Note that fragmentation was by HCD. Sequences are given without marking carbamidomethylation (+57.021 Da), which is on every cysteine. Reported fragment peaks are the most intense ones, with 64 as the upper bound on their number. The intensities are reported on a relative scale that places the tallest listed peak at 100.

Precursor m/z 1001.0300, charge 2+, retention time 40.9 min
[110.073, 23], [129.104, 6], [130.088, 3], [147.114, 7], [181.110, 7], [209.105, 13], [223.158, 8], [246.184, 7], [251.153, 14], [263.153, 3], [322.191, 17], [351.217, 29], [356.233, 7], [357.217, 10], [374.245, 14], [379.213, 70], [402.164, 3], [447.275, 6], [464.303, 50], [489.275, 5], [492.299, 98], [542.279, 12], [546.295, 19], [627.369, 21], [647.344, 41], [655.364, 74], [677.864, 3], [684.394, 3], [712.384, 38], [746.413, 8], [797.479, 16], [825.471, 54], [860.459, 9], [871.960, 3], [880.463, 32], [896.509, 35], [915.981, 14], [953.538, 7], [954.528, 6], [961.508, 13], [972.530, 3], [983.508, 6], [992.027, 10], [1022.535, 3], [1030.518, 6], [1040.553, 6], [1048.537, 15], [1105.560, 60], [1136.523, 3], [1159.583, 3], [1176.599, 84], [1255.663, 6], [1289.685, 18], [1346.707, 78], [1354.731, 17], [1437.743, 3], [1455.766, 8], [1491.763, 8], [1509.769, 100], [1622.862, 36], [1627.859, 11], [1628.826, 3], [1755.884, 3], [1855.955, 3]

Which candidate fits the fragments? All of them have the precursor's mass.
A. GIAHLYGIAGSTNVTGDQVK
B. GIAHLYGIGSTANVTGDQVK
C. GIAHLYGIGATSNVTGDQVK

Option: A; peptide: GIAHLYGIAGSTNVTGDQVK.

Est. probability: 0.99
Assigned peaks:
* 110.073 = Imm-H
* 129.104 = y1-H2O
* 130.088 = y1-NH3
* 147.114 = y1
* 181.110 = internal-AH-CO
* 209.105 = internal-AH
* 223.158 = internal-HL-CO
* 246.184 = y2
* 251.153 = internal-HL
* 322.191 = internal-IAH
* 351.217 = a4
* 356.233 = y3-H2O
* 357.217 = y3-NH3
* 374.245 = y3
* 379.213 = b4
* 402.164 = internal-TGDQ
* 464.303 = a5
* 489.275 = y4
* 492.299 = b5
* 546.295 = y5
* 627.369 = a6
* 647.344 = y6
* 655.364 = b6
* 677.864 = b14²⁺
* 684.394 = a7
* 712.384 = b7
* 746.413 = y7
* 797.479 = a8
* 825.471 = b8
* 860.459 = y8
* 880.463 = y17²⁺
* 896.509 = b9
* 915.981 = y18²⁺
* 953.538 = b10
* 961.508 = y9
* 972.530 = y19²⁺
* 992.027 = parent-H2O²⁺
* 1048.537 = y10
* 1105.560 = y11
* 1159.583 = y12-NH3
* 1176.599 = y12
* 1255.663 = b13
* 1289.685 = y13
* 1346.707 = y14
* 1354.731 = b14
* 1455.766 = b15
* 1491.763 = y15-H2O
* 1509.769 = y15
* 1622.862 = y16
* 1755.884 = b18